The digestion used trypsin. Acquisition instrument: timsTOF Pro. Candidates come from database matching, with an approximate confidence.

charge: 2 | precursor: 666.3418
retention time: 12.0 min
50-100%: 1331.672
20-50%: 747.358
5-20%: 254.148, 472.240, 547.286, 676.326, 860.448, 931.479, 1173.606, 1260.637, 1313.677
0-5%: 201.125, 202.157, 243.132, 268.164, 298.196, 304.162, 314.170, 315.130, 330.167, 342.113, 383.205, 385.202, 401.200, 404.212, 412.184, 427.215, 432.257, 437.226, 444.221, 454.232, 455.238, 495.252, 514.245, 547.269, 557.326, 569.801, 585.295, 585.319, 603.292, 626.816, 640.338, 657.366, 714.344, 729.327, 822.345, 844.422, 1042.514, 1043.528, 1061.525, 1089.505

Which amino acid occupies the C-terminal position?
Lysine, i.e. K.

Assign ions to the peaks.
internal-LE = 243.132, b(3)-H2O+ = 254.148, internal-LEA = 314.170, internal-SLE = 330.167, b(4)+ = 401.200, y(3)+ = 432.257, b(5)-H2O+ = 454.232, b(5)+ = 472.240, y(4)+ = 547.286, a(6)+ = 557.326, b(6)+ = 585.319, y(5)+ = 676.326, y(6)+ = 747.358, y(7)+ = 860.448, y(8)+ = 931.479, y(9)-H2O+ = 1042.514, y(10)+ = 1173.606, y(11)+ = 1260.637, precursor+ = 1331.672

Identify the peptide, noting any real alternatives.
1. ASLEAIAEDREK: very high, 99%

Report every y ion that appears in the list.
y3, y4, y5, y6, y7, y8, y10 and y11.

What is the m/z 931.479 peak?
m/z 931.479 corresponds to y(8)+, i.e. the last 8 residues (AIAEDREK), charge 1+.